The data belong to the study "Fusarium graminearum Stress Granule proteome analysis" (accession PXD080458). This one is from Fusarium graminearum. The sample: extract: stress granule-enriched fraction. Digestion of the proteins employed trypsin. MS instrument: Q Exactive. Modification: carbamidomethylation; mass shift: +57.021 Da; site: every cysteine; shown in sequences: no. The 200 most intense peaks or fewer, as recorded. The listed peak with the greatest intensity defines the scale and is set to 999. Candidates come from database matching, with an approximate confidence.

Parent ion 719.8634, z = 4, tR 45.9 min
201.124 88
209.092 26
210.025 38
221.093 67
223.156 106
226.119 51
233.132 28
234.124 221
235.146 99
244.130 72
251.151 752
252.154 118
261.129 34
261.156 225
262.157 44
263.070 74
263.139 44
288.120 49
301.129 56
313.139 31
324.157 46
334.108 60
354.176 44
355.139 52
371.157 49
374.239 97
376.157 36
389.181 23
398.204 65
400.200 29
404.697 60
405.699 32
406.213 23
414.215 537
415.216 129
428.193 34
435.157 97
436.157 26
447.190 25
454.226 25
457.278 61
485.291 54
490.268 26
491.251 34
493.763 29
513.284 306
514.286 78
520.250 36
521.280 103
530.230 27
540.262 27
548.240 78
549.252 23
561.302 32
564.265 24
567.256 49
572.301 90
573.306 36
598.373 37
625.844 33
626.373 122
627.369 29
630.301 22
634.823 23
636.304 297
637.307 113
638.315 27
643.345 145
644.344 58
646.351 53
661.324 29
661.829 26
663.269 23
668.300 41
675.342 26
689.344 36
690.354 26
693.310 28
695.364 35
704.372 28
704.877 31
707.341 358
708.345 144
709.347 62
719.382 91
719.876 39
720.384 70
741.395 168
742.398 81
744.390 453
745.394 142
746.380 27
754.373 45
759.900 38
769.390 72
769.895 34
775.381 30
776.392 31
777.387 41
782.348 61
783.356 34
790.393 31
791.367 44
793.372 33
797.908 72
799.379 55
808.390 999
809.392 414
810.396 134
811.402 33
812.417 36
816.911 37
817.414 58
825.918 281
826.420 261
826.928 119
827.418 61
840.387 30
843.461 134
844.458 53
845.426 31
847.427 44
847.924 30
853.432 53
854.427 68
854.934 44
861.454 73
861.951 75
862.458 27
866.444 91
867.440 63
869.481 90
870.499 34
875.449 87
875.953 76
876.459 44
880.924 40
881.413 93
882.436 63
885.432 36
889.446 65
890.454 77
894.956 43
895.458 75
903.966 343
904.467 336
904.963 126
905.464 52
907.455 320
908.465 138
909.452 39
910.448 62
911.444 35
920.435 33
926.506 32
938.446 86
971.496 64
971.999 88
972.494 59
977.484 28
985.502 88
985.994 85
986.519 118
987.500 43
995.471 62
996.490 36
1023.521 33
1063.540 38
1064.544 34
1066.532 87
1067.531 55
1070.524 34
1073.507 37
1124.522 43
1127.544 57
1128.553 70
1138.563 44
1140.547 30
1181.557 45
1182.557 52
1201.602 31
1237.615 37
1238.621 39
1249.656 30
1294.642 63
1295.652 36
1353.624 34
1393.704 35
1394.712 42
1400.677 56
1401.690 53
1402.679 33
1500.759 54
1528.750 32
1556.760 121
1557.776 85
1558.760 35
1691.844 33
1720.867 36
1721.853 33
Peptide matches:
#1 IHYVLDKPPEGWTGGVGYVTADM(ox)INK - 99%
Chemical formula: C131H198N32O39S
Calculated monoisotopic mass: 2875.4215 Da
Explained intensity: 67%
Bond coverage: 17 of 25
Taxon: Gibberella zeae
Fragment matches:
mz,ion
201.124,VT internal
221.093,GY internal
223.156,a2
233.132,M(ox)I-CO internal
235.146,YV-CO internal
244.130,y2-NH3
251.151,b2
252.154,b2 isotope
261.129,M(ox)I internal
261.156,y2
262.157,y2 isotope
263.070,DM(ox) internal
263.139,YV internal
288.120,TAD internal
301.129,HY internal
324.157,PPE internal
334.108,ADM(ox) internal
354.176,y6^2+
374.239,y3
376.157,DM(ox)I internal
400.200,HYV internal
404.697,y7^2+
414.215,b3
415.216,b3 isotope
435.157,TADM(ox) internal
436.157,TADM(ox) internal isotope
447.190,ADM(ox)I internal
457.278,y4-CH4SO
485.291,a4
491.251,YVLD internal
513.284,b4
514.286,b4 isotope
521.280,y4
567.256,PPEGW internal
598.373,a5
626.373,b5
636.304,y5
637.307,y5 isotope
638.315,y5 2nd isotope
643.345,y6-CH4SO
644.344,y6-CH4SO isotope
707.341,y6
708.345,y6 isotope
709.347,y6 2nd isotope
741.395,b6
742.398,b6 isotope
744.390,y7-CH4SO
745.394,y7-CH4SO isotope
759.900,b13-H2O^2+
791.367,y7-NH3
808.390,y7
809.392,y7 isotope
810.396,y7 2nd isotope
811.402,y7 3rd isotope
816.911,b15-H2O^2+
817.414,b15-NH3^2+
825.918,b15^2+
826.420,b15^2+ isotope
826.928,b15^2+ 2nd isotope
843.461,y8-CH4SO
844.458,y8-CH4SO isotope
866.444,b16-H2O^2+
869.481,b7
875.449,b16^2+
875.953,b16^2+ isotope
876.459,b16^2+ 2nd isotope
889.446,y8-H2O
894.956,b17-H2O^2+
895.458,b17-NH3^2+
903.966,b17^2+
904.467,b17^2+ isotope
904.963,b17^2+ 2nd isotope
905.464,b17^2+ 3rd isotope
907.455,y8
908.465,y8 isotope
985.502,b18^2+
995.471,y19-H2O^2+
1063.540,y10-CH4SO
1064.544,y10-CH4SO isotope
1070.524,y9
1127.544,y10
1128.553,y10 isotope
1249.656,b11